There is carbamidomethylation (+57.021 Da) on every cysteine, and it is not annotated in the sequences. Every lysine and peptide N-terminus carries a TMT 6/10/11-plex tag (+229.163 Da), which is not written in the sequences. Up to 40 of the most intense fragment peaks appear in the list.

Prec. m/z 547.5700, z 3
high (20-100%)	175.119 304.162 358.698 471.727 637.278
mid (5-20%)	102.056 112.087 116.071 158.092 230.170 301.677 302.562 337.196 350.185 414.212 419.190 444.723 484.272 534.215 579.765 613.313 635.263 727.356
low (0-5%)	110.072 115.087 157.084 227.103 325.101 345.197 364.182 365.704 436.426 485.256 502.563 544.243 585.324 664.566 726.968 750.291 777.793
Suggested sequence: DRENM(+15.99)DTDDER 90%
Modified residues: oxidation on M5 | Elemental formula: C59[13C]4H102N19[15N]O29S | Error: -4.0 ppm | Matched intensity: 56% | Cleavages seen: 7 of 10 | Stretches of unproven order: R2-M5
Interpreted peaks: 175.119 [y(1)], 304.162 [y(2)], 419.190 [y(3)], 534.215 [y(4)], 635.263 [y(5)], 750.291 [y(6)], 345.197 [b(1)], 158.092 [y(1)-NH3], 484.272 [b(2)-NH3], 613.313 [b(3)-NH3], 727.356 [b(4)-NH3], 364.182 [b(4)-NH3(2+)], 102.056 [immonium E], 112.087 [immonium R-NH3], 230.170 [intact tag]

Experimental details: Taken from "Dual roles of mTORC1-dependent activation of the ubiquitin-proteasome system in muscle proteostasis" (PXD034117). Source organism: Mus musculus. The protease used was trypsin. The instrument in this experiment was Q Exactive HF.